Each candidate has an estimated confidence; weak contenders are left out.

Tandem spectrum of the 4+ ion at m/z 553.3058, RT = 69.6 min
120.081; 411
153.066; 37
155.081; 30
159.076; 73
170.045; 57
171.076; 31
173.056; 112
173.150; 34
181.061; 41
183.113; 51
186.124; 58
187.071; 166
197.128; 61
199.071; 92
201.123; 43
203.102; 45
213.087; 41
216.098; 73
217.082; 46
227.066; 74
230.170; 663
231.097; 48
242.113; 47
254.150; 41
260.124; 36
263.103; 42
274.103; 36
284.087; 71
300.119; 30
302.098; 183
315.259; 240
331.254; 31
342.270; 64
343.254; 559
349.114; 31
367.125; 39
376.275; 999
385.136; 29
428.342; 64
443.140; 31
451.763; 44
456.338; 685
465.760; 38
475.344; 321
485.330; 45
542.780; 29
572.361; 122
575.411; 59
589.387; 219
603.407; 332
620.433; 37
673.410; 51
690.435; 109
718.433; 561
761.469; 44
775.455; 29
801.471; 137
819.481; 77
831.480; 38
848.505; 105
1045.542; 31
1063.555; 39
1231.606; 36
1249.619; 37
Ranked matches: {"[TMT6plex]-ILFDTEDGEISATNVK[TMT6plex]": "secure, 99%"}
Molecular formula: C92[13C]8H162N20[15N]2O33
Mass error: +2.6 ppm
Explained intensity: 88%
Cleavages seen: 13 of 15
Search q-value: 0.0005
Protein's organism: Pisum sativum
Observed mass: 2209.194 Da
Order not fixed by the main ion series: E6-D7, G8-E9
Interpreted peaks:
| m/z | ion |
|---|---|
| 376.275 | y1 |
| 475.344 | y2 |
| 589.387 | y3 |
| 690.435 | y4 |
| 761.469 | y5 |
| 848.505 | y6 |
| 343.254 | b1 |
| 456.338 | b2 |
| 603.407 | b3 |
| 718.433 | b4 |
| 819.481 | b5 |
| 1063.555 | b7 |
| 1249.619 | b9 |
| 572.361 | y3-17 |
| 673.410 | y4-17 |
| 831.480 | y6-17 |
| 801.471 | b5-18 |
| 1045.542 | b7-18 |
| 1231.606 | b9-18 |
| 315.259 | a1 |
| 428.342 | a2 |
| 575.411 | a3 |
| 159.076 | internal-SA |
| 173.056 | internal-DG |
| 183.113 | internal-IS-18 |
| 187.071 | internal-GE |
| 199.071 | internal-DT-18 |
| 201.123 | internal-IS |
| 203.102 | internal-TE-28 |
| 213.087 | internal-TE-18 |
| 216.098 | internal-TN |
| 217.082 | internal-DT |
| 231.097 | internal-TE |
| 242.113 | internal-SAT-18 |
| 260.124 | internal-SAT |
| 263.103 | internal-FD |
| 284.087 | internal-EDG-18 |
| 302.098 | internal-EDG |
| 120.081 | immonium F |
| 230.170 | cleaved tag |

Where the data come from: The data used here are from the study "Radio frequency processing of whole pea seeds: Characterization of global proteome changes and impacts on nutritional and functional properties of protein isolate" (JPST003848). Organism: Lathyrus oleraceus subsp. oleraceus. Sample conditions: material: seed protein isolate. The protease used was trypsin. Mass spectrometer: Q Exactive. Fragmentation method: HCD.